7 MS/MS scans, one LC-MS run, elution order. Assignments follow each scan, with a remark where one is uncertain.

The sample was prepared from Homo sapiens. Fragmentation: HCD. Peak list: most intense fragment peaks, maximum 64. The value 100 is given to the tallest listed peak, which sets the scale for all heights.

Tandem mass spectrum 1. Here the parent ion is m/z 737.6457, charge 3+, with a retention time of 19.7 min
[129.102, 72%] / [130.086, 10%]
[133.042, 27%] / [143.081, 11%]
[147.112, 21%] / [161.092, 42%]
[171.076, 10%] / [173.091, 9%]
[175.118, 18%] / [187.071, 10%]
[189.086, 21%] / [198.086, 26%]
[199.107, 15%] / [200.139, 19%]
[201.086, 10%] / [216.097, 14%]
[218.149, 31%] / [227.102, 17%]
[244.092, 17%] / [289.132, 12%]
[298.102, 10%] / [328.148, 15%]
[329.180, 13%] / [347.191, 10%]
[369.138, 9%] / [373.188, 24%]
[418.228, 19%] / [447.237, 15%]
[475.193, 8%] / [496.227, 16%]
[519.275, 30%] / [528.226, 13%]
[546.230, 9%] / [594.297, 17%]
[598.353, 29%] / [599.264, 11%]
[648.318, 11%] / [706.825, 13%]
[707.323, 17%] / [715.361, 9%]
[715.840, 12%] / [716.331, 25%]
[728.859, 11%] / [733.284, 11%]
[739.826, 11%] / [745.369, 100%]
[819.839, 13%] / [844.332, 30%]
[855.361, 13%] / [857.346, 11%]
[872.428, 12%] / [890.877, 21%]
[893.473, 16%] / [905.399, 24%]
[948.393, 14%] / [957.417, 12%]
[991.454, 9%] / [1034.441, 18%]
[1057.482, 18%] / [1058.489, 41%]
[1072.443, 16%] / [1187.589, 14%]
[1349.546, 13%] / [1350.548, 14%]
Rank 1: TSQDAAC(cam)KDAEEC(cam)PETAEAK
Chance of being right: 0.99
Runners-up: none close
Modifications: carbamidomethylation on C7 and carbamidomethylation on C13
Elemental formula: C86H139N25O39S2
Precursor error: +2.2 ppm
Protein: Serine/threonine-protein phosphatase 6 regulatory subunit 3 (PPP6R3, Q5H9R7)
Organism: Homo sapiens
Fragment assignments:
y1-H2O 129.10
y1-NH3 130.09
imm. C(cam) 133.04
y1 147.11
a2 161.09
b2-H2O 171.08
b2 189.09
y2-H2O 200.14
y2 218.15
internal PET 328.15
y3-H2O 329.18
y3 347.19
y7(2+) 373.19
y4 418.23
internal AC(cam)KD 475.19
y5 519.28
internal PETAE 528.23
internal PETAEA 599.26
y6 648.32
y7 745.37
y8 905.40
y9 1034.44
y12 1349.55
y12+i 1350.55

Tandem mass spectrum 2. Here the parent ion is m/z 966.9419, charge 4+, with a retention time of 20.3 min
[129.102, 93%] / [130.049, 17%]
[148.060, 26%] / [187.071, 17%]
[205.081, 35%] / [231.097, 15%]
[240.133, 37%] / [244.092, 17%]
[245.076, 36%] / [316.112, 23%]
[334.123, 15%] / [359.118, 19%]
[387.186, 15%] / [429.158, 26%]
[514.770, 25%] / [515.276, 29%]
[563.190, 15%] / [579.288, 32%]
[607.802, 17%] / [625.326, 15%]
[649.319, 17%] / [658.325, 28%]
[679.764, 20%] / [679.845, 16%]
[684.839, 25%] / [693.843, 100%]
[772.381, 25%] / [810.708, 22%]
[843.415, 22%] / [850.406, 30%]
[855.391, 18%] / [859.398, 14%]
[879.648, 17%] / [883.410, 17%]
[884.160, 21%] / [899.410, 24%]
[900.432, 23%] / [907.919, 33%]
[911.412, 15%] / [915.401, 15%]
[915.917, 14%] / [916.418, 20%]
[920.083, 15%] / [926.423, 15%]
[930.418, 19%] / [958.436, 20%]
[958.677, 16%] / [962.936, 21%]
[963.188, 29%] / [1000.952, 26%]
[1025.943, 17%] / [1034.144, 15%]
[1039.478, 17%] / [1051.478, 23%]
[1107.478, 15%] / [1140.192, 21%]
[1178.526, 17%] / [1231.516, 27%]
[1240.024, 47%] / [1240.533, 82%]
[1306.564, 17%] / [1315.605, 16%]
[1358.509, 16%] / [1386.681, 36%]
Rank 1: KEEKQEAGKEGTAPSEN(deam)GETKAEEAQKTESVDNEGE
Chance of being right: 0.99
Runners-up: none close
Modifications: deamidation on N17
Elemental formula: C155H250N44O71
Precursor error: +2.1 ppm
Protein: High mobility group nucleosome-binding domain-containing protein 3 (HMGN3, Q15651)
Organism: Homo sapiens
Fragment assignments:
y1-H2O 130.05
y1 148.06
y2-H2O 187.07
y2 205.08
internal ET 231.10
b2-H2O 240.13
internal NE 244.09
internal EN(deam) 245.08
y3-H2O 316.11
y3 334.12
internal DNE 359.12
b3 387.19
internal PSEN(deam) 429.16
b9(2+) 514.77
b4 515.28
y5 563.19
b10(2+) 579.29
b11(2+) 607.80
b5-H2O 625.33
b12-H2O(2+) 649.32
b12(2+) 658.33
b13-H2O(2+) 684.84
b13(2+) 693.84
b6 772.38
b23(3+) 810.71
b7 843.42
b16(2+) 850.41
b8-NH3 883.41
b17-NH3(2+) 899.41
b8 900.43
b17(2+) 907.92
b26(3+) 920.08
b19(2+) 1000.95
y19(2+) 1025.94
b29(3+) 1039.48
b20(2+) 1051.48
y10 1107.48
y23-NH3(2+) 1231.52
y23(2+) 1240.02
y23(2+)+i 1240.53
y12 1306.56
b25(2+) 1315.61
b13 1386.68

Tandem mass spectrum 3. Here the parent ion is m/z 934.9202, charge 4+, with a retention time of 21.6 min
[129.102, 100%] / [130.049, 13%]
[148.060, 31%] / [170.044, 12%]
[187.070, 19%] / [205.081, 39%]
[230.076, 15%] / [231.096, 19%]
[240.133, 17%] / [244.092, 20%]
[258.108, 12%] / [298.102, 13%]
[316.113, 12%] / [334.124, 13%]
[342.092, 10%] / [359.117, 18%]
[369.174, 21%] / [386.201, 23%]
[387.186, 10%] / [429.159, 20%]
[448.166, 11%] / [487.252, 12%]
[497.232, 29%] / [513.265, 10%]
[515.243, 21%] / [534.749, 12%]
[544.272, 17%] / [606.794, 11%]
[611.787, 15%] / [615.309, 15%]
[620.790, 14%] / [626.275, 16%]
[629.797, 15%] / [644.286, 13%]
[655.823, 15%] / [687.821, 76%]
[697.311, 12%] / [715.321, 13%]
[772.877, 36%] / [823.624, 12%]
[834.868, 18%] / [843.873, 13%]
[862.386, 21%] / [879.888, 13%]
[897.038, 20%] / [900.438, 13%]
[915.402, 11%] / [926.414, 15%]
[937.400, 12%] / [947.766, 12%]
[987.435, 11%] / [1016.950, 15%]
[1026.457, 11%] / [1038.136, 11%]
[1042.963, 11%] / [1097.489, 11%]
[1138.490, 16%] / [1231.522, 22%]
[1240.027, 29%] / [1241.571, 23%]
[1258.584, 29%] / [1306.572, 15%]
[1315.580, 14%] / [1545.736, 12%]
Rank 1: EEKQEAGKEGTAPSEN(deam)GETKAEEAQKTESVDNEGE
Chance of being right: 0.90
Runners-up: none close
Modifications: deamidation on N16
Elemental formula: C149H238N42O70
Precursor error: +4.3 ppm
Protein: High mobility group nucleosome-binding domain-containing protein 3 (HMGN3, Q15651)
Organism: Homo sapiens
Fragment assignments:
y1-H2O 130.05
y1 148.06
y2-H2O 187.07
y2 205.08
internal DN 230.08
a2 231.10
internal NE 244.09
internal QE 258.11
y3-H2O 316.11
y3 334.12
internal DNE 359.12
b3-H2O 369.17
internal EKQ 386.20
b3 387.19
internal PSEN(deam) 429.16
y4 448.17
a4 487.25
b4-H2O 497.23
b4 515.24
b10-H2O(2+) 534.75
b12-H2O(2+) 620.79
b5-H2O 626.28
b12(2+) 629.80
b5 644.29
b6-H2O 697.31
b6 715.32
b16-H2O(2+) 834.87
b16(2+) 843.87
b8 900.44
b19(2+) 987.44
y19-H2O(2+) 1016.95
b20-NH3(2+) 1042.96
y23-NH3(2+) 1231.52
y23(2+) 1240.03
b12-NH3 1241.57
b12 1258.58
y12 1306.57
b25(2+) 1315.58

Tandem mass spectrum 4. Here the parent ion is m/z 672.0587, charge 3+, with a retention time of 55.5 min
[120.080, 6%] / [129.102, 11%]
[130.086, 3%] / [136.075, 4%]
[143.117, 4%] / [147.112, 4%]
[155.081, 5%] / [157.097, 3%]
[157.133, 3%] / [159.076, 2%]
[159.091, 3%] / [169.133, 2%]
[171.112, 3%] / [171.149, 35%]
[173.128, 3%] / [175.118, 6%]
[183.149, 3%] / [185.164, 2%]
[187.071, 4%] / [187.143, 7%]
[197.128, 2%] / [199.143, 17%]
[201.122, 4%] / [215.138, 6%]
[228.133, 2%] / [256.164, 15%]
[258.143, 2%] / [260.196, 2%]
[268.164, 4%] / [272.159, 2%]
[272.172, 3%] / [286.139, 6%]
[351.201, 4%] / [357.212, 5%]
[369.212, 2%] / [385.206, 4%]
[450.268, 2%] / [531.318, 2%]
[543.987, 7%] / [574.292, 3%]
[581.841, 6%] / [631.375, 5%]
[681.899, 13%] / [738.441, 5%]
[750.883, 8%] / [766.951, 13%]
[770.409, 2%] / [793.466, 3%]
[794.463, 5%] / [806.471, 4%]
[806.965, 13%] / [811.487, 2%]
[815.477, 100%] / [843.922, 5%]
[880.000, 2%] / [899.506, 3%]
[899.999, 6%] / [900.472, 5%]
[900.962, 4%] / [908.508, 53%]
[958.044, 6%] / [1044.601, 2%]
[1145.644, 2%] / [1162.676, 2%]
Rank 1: VVGEPGITVTHLAVNRVPR
Chance of being right: 0.99
Runners-up: none close
Modifications: none
Elemental formula: C89H152N28O25
Precursor error: +2.9 ppm
Protein: Transketolase (TKT, P29401)
Organism: Homo sapiens
Fragment assignments:
internal VG-CO 129.10
internal GI-CO 143.12
internal PG 155.08
internal VG 157.10
internal GE-CO 159.08
internal VP-CO 169.13
internal GI 171.11
a2 171.15
internal TV-CO 173.13
y1 175.12
internal GE 187.07
internal IT-CO 187.14
internal VP 197.13
b2 199.14
internal TV 201.12
internal IT 215.14
b3 256.16
internal PGI 268.16
internal GIT 272.16
y2 272.17
internal VGE 286.14
a4 357.21
internal PGIT 369.21
b4 385.21
y9(2+) 531.32
y10(2+) 581.84
y11(2+) 631.38
y12(2+) 681.90
y13(2+) 738.44
y14(2+) 766.95
y7-NH3 794.46
y15-H2O(2+) 806.47
y15-NH3(2+) 806.97
y7 811.49
y15(2+) 815.48
y16(2+) 880.00
y17-H2O(2+) 899.51
y17-NH3(2+) 900.00
y17(2+) 908.51
y18(2+) 958.04
y9-NH3 1044.60
y10-NH3 1145.64
y10 1162.68

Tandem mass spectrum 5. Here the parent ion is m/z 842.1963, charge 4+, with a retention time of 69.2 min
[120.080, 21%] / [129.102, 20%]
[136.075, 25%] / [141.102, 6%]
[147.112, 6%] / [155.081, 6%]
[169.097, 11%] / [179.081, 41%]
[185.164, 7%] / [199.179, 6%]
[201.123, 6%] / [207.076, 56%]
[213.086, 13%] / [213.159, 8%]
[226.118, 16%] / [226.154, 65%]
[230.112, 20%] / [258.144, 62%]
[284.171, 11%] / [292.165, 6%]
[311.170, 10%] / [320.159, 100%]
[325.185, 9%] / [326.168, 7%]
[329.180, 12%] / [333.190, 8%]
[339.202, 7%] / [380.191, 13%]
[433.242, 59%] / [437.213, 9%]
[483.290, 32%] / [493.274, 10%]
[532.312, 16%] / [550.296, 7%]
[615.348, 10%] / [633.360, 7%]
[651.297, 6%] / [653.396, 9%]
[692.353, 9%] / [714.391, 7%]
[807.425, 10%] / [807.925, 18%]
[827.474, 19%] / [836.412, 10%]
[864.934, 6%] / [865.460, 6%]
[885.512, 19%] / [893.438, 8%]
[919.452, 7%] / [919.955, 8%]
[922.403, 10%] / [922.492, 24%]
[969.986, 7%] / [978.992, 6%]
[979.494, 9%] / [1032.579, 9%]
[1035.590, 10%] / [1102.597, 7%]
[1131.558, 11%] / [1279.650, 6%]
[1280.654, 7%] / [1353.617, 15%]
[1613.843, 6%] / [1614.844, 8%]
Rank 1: (carb)-YIIVTQVGPGPQILDDPC(cam)AHLLGPDGLPKPAA
Chance of being right: 0.90
Runners-up: none close
Modifications: carbamylation on the N-terminus and carbamidomethylation on C18
Elemental formula: C152H241N39O45S
Precursor error: +2.1 ppm
Protein: Diphosphomevalonate decarboxylase (MVD, P53602)
Organism: Homo sapiens
Fragment assignments:
imm. Y 136.08
internal PA-CO 141.10
internal GP 155.08
internal PA 169.10
a1 179.08
internal IV-CO 185.16
internal VT 201.12
b1 207.08
internal DP 213.09
internal IV 213.16
internal PQ 226.12
internal PK 226.15
internal TQ 230.11
y3 258.14
a2 292.17
internal VGPG 311.17
b2 320.16
internal VTQ 329.18
internal PQI 339.20
internal PGPQ 380.19
b3 433.24
y5 483.29
internal PGPQI 493.27
b4 532.31
b5-H2O 615.35
b5 633.36
y7 653.40
internal PC(cam)AHLL 692.35
y16(2+) 807.43
y16(2+)+i 807.93
y17(2+) 864.93
y10 922.49
y19-H2O(2+) 969.99
y19(2+) 978.99
y19(2+)+i 979.49
y16 1613.84
y16+i 1614.84

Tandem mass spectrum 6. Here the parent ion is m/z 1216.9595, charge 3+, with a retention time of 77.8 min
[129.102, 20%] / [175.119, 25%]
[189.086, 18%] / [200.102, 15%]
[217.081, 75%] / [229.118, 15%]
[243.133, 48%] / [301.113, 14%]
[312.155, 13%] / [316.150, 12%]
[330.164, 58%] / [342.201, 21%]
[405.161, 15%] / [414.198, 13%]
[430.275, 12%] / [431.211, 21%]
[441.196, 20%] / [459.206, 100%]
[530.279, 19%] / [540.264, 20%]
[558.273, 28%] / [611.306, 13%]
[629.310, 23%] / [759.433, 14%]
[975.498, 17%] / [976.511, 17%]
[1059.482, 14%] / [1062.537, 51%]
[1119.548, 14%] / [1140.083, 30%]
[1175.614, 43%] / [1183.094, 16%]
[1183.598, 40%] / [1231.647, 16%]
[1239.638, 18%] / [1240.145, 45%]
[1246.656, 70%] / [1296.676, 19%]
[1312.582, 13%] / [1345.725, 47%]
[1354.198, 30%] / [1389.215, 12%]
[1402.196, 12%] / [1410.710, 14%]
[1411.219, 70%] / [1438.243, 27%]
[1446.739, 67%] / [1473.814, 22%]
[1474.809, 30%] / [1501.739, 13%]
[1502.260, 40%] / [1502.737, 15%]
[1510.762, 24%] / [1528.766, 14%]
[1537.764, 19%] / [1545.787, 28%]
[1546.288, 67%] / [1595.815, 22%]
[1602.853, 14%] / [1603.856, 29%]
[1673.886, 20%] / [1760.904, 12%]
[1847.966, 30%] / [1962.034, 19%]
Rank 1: SEIEVAQAN(deam)DIISSTEISSAEKVALSSETEVALAR
Chance of being right: 0.80
Runners-up: SEIEVAQANDIISSTEISSAEKVALSSETEVALAR selected as M+1 (prob. 0.05)
Protein: Microtubule-associated protein 4 (MAP4, P27816)
Organism: Homo sapiens
Fragment assignments under the best match:
y1 175.12
a2 189.09
internal AQ 200.10
b2 217.08
internal EV 229.12
internal EI 243.13
b3-H2O 312.16
b3 330.16
internal IEV 342.20
internal SSTE 405.16
y4 430.28
a4 431.21
b4-H2O 441.20
b4 459.21
a5 530.28
b5-H2O 540.26
b5 558.27
b6-H2O 611.31
b6 629.31
y7 759.43
y9 975.50
y9+i 976.51
y10 1062.54
y11 1175.61
y23(2+) 1183.09
y23(2+)+i 1183.60
y24(2+) 1239.64
y24(2+)+i 1240.15
y12 1246.66
y13 1345.73
y27-H2O(2+) 1402.20
y27(2+) 1411.22
y28(2+) 1446.74
y14 1473.81
y14+i 1474.81
y29-H2O(2+) 1501.74
y29-NH3(2+) 1502.26
y29(2+) 1510.76
y30-NH3(2+) 1537.76
y30(2+) 1546.29
y31(2+) 1595.82
y15 1602.85
y16 1673.89
y17 1760.90
y18 1847.97

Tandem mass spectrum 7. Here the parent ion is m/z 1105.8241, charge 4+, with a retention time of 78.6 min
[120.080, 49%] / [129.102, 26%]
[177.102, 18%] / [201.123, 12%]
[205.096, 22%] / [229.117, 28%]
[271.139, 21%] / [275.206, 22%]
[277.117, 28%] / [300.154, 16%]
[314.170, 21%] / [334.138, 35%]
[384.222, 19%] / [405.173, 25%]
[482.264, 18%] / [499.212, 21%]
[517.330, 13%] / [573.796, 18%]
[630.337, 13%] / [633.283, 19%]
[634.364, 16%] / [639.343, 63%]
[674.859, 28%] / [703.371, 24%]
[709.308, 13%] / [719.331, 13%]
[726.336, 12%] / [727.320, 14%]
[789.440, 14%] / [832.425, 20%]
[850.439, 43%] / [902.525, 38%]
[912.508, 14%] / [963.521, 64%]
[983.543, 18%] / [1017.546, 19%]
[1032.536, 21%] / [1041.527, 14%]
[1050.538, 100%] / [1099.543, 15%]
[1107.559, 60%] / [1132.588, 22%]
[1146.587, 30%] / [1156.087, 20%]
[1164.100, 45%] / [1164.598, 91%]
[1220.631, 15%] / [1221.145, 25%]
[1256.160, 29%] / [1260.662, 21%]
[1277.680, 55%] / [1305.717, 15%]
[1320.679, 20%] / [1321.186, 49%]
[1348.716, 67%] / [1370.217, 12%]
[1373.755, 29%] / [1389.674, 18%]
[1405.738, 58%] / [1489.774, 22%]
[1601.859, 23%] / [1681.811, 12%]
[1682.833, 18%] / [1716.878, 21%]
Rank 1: (carb)-LNLIHSEISNLAGFEVEAIINPTNADIDLKDDLGNTLEKK
Chance of being right: 0.99
Runners-up: none close
Modifications: carbamylation on the N-terminus
Elemental formula: C193H315N51O67
Precursor error: -3.1 ppm
Fragment assignments:
imm. F 120.08
a1 129.10
internal GF-CO 177.10
internal IS 201.12
internal GF 205.10
internal EV 229.12
b2 271.14
y2 275.21
internal FE 277.12
internal VEA 300.15
internal EAI 314.17
internal GFE 334.14
b3 384.22
internal AGFE 405.17
b8(2+) 482.26
internal PTNAD 499.21
y4 517.33
b10-H2O(2+) 573.80
b11-H2O(2+) 630.34
b5 634.36
b11(2+) 639.34
b12(2+) 674.86
b13(2+) 703.37
y7 789.44
b7-H2O 832.43
b7 850.44
y8 902.53
b8 963.52
y9 1017.55
b9-H2O 1032.54
y19-H2O(2+) 1041.53
y20(2+) 1107.56
y10 1132.59
b10-H2O 1146.59
y21(2+) 1164.10
b10 1164.60
y22(2+) 1220.63
y23(2+) 1256.16
y11 1260.66
b11 1277.68
y24(2+) 1320.68
y24(2+)+i 1321.19
b12 1348.72
y25(2+) 1370.22
y12 1373.76
b13 1405.74
y14 1601.86
y15 1716.88